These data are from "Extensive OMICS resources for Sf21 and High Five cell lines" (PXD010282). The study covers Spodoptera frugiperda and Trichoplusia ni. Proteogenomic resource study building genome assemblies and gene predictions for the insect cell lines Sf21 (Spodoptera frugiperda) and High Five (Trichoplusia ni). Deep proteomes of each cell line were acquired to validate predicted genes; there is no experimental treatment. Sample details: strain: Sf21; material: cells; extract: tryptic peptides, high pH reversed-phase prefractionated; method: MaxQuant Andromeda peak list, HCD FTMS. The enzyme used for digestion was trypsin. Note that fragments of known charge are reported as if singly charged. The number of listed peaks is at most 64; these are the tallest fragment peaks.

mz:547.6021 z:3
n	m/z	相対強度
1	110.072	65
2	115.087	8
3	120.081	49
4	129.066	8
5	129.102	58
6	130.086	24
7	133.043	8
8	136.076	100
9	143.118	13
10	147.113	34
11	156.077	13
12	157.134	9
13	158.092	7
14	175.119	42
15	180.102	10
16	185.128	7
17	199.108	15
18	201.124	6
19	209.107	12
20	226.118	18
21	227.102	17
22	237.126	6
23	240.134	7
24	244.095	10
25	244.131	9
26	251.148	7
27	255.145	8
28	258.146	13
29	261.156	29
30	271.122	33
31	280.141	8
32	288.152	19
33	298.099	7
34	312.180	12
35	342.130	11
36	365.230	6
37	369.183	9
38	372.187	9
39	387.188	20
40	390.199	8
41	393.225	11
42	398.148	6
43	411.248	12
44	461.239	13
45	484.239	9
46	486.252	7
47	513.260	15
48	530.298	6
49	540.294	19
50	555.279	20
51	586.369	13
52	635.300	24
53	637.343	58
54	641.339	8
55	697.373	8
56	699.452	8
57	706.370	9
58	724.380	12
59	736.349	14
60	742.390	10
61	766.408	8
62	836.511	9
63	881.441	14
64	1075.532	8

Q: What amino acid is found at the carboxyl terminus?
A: K = lysine.

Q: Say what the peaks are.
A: 136.076 imm(Y); 110.072 imm(H); 129.102 y1-H2O; 120.081 imm(F); 147.113 y1; 261.156 y2; 130.086 y1-NH3; 635.300 y6; 540.294 b5; 736.349 y7; 461.239 y4; 724.380 b7-H2O; 393.225 b4; 742.390 b7; 244.095 internal EN; 157.134 a2; 372.187 y3-H2O; 244.131 y2-NH3; 390.199 y3; 280.141 internal AAH; 641.339 b6; 1075.532 b10-H2O; 185.128 b2; 365.230 a4

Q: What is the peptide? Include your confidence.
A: LAAHFTTYTSSAENK, probability 0.99

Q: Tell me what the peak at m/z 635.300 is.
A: Assignment for m/z 635.300: y6, i.e. the last 6 residues (SSAENK), charge 1+.

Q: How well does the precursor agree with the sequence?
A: Referenced to the computed m/z of 547.6020, the error is +0.2 ppm.

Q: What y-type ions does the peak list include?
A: y1, y2, y3, y4, y6 and y7.